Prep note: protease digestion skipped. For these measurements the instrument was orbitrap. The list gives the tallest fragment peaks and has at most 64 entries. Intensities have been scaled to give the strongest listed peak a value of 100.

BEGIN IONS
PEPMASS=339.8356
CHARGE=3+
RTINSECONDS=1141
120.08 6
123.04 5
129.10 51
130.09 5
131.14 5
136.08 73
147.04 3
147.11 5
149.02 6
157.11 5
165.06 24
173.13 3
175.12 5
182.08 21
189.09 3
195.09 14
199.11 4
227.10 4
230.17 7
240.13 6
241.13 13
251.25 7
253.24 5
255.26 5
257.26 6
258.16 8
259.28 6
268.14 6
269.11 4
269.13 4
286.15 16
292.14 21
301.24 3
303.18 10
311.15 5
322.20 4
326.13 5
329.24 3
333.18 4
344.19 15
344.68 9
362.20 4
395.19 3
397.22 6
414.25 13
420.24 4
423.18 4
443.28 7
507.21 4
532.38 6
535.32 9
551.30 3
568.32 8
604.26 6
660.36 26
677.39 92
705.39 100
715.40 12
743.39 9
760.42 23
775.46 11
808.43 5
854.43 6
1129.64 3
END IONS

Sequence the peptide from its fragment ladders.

The precursor at m/z 339.8356 with charge 3+ has a neutral mass of 1016.485 Da.

The y ions, taken from the C-terminus, build up from water plus a proton (19.018):
y1 182.08: +163.06 = Y
y ion 507.21: +325.13 = an unread stretch
y ion 604.26: +97.05 = P
Whole peptide (MH+) minus the last y ion: 413.23 = an unread stretch

b ladder (N-terminus first), start = proton (1.007):
b2 286.15: +285.14 = a gap consistent with E + R, or V + W
b3 414.25: +128.10 = K
b5 568.32: +154.07 = a gap consistent with G + P
b6 705.39: +137.07 = H
The whole peptide (MH+ - H2O) lies 294.09 above the last b ion, matching a gap consistent with F + M(+15.99), or M + Y

Across the two ladders, b 568.32 to the complement of y 507.21: 57.03 = G
Across the two ladders, b 705.39 to the complement of y 182.08: 131.03 = M

Result: [285.14]KPGHMY, incomplete where a mass is shown.

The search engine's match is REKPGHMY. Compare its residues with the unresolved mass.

Gap 285.14 -> RE (285.144)
Whole peptide: calculated 1016.486 Da, measured 1016.485.

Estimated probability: 0.99
Peak identities: 182.08 y1, 507.21 y4, 604.26 y5, 286.15 b2, 414.25 b3, 568.32 b5, 705.39 b6, 268.14 b2-18, 269.13 b2-17, 397.22 b3-17, 551.30 b5-17, 344.19 b6-18^2+, 344.68 b6-17^2+, 258.16 a2, 677.39 a6, 292.14 int PGH, 326.13 int GHM, 420.24 int KPGH, 423.18 int PGHM, 136.08 immonium Y